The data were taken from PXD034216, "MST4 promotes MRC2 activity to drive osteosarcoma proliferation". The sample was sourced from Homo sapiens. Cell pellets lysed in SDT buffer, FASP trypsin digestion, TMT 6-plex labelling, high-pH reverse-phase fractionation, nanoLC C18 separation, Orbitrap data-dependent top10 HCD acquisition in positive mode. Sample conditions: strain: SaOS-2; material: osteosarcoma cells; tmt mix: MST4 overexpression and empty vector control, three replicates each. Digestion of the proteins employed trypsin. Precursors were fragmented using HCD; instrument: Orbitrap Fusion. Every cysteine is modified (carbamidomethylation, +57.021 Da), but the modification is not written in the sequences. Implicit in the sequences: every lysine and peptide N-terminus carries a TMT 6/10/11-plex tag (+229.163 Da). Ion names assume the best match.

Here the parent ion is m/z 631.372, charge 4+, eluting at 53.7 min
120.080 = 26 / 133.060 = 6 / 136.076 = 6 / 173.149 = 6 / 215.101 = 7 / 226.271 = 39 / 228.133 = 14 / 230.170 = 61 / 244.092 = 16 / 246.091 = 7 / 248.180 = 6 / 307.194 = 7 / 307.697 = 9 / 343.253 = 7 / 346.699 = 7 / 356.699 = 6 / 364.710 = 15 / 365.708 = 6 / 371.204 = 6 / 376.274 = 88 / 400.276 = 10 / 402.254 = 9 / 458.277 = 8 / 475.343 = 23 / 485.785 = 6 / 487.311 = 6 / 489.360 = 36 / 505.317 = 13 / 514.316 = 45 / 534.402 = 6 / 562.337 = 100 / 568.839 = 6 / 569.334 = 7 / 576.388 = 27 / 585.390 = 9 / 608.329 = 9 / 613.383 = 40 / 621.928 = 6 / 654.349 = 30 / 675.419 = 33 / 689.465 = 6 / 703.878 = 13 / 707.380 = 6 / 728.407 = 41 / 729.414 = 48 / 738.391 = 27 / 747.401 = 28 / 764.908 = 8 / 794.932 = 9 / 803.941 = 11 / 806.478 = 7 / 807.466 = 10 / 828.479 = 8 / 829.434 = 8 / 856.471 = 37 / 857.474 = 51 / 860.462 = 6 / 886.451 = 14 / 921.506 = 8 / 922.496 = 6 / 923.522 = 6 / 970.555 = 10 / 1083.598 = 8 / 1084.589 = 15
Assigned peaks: 136.076 [immonium Y] | 230.170 [cleaved tag] | 376.274 [y1] | 402.254 [b3++] | 475.343 [y2] | 576.388 [y3] | 654.349 [b7++] | 689.465 [y4] | 703.878 [b8++] | 738.391 [b9-H2O++] | 747.401 [b9++] | 794.932 [b10-H2O++] | 803.941 [b10++]
Candidate sequences:
1. TDKPYEDVSIINITVK (almost certain, 99%)
Mods: only the fixed ones | Chemical formula: C106[13C]12H195N22[15N]3O34 | Calculated mass: 2521.4612 Da | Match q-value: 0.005 | Organism: Homo sapiens | Neutral mass: 2521.459 Da | Residues whose order the peaks leave open: T1-K3, P4-D7, I11-N12